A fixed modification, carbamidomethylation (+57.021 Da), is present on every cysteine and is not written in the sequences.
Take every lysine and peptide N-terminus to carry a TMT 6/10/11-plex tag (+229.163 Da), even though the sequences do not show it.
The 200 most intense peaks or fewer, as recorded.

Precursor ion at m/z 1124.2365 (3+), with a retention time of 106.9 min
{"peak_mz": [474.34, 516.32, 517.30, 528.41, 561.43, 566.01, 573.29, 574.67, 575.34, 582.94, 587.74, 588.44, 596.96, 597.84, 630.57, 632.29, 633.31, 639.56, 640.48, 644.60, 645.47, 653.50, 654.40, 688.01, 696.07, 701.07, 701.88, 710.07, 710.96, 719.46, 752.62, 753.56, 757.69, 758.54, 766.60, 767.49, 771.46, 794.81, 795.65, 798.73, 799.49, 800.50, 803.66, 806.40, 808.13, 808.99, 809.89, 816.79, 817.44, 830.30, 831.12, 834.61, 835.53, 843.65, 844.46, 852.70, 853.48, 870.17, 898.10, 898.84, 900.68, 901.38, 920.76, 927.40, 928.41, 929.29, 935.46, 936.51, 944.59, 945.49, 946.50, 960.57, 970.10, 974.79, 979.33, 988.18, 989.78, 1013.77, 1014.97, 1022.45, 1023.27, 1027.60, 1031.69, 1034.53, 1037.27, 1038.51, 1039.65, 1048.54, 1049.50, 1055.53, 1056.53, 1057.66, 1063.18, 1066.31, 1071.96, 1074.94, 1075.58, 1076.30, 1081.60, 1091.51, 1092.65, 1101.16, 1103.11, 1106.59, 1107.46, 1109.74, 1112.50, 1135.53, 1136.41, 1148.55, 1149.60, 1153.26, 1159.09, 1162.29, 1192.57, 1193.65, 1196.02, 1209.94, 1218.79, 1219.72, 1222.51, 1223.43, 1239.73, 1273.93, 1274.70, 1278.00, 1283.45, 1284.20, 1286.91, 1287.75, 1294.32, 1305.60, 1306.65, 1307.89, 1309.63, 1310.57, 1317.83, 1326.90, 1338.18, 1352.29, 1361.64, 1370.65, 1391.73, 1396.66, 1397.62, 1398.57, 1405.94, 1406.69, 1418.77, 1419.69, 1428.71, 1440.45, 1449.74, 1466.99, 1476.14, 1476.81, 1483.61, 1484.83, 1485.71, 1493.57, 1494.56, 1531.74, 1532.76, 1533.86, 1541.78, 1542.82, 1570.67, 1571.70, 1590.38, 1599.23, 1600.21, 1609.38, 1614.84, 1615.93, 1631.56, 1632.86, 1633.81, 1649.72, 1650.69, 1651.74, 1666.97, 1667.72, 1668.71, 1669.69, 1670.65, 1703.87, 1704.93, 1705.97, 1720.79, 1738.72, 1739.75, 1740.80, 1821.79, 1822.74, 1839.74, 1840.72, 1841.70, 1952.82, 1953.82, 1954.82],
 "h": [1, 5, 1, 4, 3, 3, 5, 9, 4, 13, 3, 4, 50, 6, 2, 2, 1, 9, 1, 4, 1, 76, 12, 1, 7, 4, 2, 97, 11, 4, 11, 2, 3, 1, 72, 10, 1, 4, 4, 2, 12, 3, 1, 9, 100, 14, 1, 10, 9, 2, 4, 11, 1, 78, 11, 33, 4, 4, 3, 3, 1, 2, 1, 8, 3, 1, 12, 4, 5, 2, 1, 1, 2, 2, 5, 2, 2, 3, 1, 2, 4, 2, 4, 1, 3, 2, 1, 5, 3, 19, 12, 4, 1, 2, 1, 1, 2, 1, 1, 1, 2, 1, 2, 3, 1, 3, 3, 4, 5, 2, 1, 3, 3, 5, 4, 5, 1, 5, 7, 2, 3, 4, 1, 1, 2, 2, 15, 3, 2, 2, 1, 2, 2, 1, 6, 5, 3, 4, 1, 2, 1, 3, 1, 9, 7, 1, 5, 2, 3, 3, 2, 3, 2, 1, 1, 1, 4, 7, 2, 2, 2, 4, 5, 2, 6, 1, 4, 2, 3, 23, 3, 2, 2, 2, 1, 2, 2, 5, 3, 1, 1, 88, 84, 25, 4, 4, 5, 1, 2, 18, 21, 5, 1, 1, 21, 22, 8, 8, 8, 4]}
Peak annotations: 561.43 is y5; 632.29 is y6; 719.46 is y7; 806.40 is y8; 935.46 is y9; 1048.54 is y10; 1135.53 is y11; 1309.63 is y13; 1396.66 is y14; 1570.67 is y16; 1667.72 is y17; 834.61 is y17++; 1738.72 is y18; 1839.74 is y19; 1952.82 is y20; 516.32 is b3; 573.29 is b4; 799.49 is b6; 927.40 is b7; 1055.53 is b8; 1192.57 is b9; 596.96 is b9++; 1305.60 is b10; 653.50 is b10++; 1418.77 is b11; 710.07 is b11++; 1531.74 is b12; 766.60 is b12++; 816.79 is b13++; 1703.87 is b14; 852.70 is b14++; 944.59 is b16++; 1218.79 is b22++; 1283.45 is b23++; 1484.83 is b28++; 1599.23 is b30++; 517.30 is b3 M+1; 800.50 is b6 M+1; 928.41 is b7 M+1; 936.51 is y9 M+1; 1049.50 is y10 M+1; 1056.53 is b8 M+1; 1306.65 is b10 M+1; 1310.57 is y13 M+1; 1397.62 is y14 M+1; 1419.69 is b11 M+1; 1571.70 is y16 M+1; 1668.71 is y17 M+1; 1739.75 is y18 M+1; 1840.72 is y19 M+1; 1953.82 is y20 M+1
Likeliest peptide: GTQGPEQQHLLITAPSSSSSSLESSASALDR
Probability correct: 99%
Close rivals: none found
PTMs: only the fixed ones; Cleavages seen: 24 of 30; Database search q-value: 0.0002; Protein: Tumor necrosis factor receptor superfamily member 1B (TNFRSF1B, P20333); Position in protein: 310-340; Neutral mass: 3369.688 Da; Order not fixed by the main ion series: G1-Q3, P5-E6, S27-A28, L29-D30

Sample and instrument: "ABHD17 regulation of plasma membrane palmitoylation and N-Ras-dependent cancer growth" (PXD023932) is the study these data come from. The sample material stems from Homo sapiens. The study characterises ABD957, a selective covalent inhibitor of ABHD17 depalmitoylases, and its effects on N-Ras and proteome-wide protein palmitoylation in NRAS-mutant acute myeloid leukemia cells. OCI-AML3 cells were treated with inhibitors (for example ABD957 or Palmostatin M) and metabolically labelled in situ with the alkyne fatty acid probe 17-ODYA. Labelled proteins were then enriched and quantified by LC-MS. OCI-AML3 cells treated with inhibitors and metabolically labelled with 17-octadecynoic acid (17-ODYA); click-chemistry enrichment of palmitoylated proteins, digestion, likely isobaric multiplexing; Orbitrap Fusion/Fusion Lumos LC-MS/MS. Conditions of this sample: strain: OCI-AML3; material: cells. Protease for the digest: trypsin. Precursors were fragmented using CID. Expect fragment mass errors of up to 0.5 m/z.